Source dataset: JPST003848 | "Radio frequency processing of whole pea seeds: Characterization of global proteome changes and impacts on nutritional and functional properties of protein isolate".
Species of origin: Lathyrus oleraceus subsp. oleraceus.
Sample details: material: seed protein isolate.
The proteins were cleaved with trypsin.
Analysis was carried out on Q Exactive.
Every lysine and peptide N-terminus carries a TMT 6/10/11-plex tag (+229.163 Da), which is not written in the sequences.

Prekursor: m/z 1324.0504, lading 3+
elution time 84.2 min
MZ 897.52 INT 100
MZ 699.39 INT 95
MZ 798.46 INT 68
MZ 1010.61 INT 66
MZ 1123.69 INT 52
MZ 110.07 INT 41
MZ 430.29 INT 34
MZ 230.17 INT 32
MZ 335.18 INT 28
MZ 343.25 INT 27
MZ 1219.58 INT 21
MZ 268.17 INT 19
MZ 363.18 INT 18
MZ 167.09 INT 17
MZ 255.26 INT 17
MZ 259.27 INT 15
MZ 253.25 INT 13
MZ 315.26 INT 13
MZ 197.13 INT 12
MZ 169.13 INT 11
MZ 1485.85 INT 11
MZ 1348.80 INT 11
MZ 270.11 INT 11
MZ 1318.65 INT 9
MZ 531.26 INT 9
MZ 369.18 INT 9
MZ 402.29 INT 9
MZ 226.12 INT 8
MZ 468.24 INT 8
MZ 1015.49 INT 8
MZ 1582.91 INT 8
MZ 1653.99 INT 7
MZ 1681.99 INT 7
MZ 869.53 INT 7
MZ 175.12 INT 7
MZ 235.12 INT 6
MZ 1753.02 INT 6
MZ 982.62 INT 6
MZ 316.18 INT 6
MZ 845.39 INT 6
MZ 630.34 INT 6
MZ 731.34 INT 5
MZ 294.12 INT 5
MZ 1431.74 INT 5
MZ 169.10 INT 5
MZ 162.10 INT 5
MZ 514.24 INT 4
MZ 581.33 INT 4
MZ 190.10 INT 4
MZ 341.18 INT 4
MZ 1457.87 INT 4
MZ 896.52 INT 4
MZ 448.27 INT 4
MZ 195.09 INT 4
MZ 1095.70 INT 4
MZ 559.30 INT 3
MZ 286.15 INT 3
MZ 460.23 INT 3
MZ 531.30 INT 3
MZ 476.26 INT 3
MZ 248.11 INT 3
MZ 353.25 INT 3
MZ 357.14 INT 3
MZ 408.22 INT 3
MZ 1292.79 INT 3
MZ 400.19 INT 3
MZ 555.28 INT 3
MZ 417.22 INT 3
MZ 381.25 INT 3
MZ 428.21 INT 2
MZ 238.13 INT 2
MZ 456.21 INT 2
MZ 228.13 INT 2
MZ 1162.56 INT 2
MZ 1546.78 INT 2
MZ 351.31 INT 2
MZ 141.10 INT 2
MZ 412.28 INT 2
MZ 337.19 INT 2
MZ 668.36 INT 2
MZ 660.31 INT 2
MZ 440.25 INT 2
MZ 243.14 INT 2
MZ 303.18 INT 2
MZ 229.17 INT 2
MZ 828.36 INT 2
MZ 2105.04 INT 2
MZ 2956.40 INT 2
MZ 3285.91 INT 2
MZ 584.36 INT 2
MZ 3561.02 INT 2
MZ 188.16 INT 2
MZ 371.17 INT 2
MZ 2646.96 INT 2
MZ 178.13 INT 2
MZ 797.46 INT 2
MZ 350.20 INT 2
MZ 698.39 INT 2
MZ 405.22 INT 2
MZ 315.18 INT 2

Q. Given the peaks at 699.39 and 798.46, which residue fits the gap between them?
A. Gap of 99.07 observed, consistent with residue mass 99.07 for valine (V).

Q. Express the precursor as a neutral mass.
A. It comes to 3969.129 Da, via (m/z − 1.00728) × 3.

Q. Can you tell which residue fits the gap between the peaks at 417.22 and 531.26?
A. A difference of 114.04 is observed; it matches asparagine (N), residue mass 114.04.

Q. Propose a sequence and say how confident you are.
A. LSPGDVVIIPAGHPVAISASSNLNLVGFGINAENNQR
P(correct): 0.99
Lower-ranked matches: none

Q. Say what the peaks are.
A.
- 175.12: y1
- 303.18: y2
- 417.22: y3
- 531.26: y4
- 660.31: y5
- 731.34: y6
- 845.39: y7
- 1015.49: y9
- 1162.56: y10
- 1219.58: y11
- 1318.65: y12
- 1431.74: y13
- 2105.04: y20
- 343.25: b1
- 430.29: b2
- 584.36: b4
- 699.39: b5
- 798.46: b6
- 897.52: b7
- 1010.61: b8
- 1123.69: b9
- 1348.80: b12
- 1485.85: b13
- 1582.91: b14
- 1681.99: b15
- 1753.02: b16
- 286.15: y2-17
- 400.19: y3-17
- 514.24: y4-17
- 828.36: y7-17
- 412.28: b2-18
- 315.26: a1
- 402.29: a2
- 869.53: a7
- 982.62: a8
- 1095.70: a9
- 1457.87: a13
- 1653.99: a15
- 141.10: internal PA-28
- 167.09: internal GH-28
- 169.10: internal PA
- 169.13: internal PV-28
- 195.09: internal GH
- 197.13: internal PV
- 226.12: internal PAG
- 228.13: internal NL
- 235.12: internal HP
- 268.17: internal PVA
- 270.11: internal PGD
- 357.14: internal SPGD
- 363.18: internal PAGH
- 369.18: internal PGDV
- 381.25: internal PVAI
- 405.22: internal HPVA
- 428.21: internal INAE
- 460.23: internal PAGHP
- 468.24: internal PGDVV
- 559.30: internal PAGHPV
- 581.33: internal PGDVVI
- 110.07: imm. H
- 230.17: whole tag

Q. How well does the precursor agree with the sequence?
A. The calculated m/z comes out at 1324.0498, for an error of +0.5 ppm.